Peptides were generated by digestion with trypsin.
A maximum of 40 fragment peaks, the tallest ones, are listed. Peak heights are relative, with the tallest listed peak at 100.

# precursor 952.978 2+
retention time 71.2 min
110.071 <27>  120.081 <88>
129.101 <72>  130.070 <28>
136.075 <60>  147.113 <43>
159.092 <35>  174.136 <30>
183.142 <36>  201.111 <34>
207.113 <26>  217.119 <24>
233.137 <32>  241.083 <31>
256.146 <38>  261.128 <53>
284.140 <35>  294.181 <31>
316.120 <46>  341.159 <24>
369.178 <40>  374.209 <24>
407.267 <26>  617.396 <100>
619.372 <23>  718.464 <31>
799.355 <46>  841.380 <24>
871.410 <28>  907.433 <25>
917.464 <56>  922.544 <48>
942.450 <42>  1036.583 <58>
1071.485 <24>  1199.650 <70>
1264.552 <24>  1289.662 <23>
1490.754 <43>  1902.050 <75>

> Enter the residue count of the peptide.
The peptide has 17 residues.

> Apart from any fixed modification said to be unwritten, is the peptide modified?
No reportable modification.

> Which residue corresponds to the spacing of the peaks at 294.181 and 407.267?
The gap comes to 113.086. The residue that fits is leucine or isoleucine (L/I), residue mass 113.084.

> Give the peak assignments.
617.396 y5
120.081 imm F
129.101 y1-H2O
1199.650 y10
136.075 imm Y
1036.583 y9
922.544 y8
147.113 y1
1490.754 y13
241.083 b2-H2O
294.181 y2
718.464 y6
407.267 y3

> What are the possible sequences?
EEGVGSFYNGFTPILFK (confident, 99%)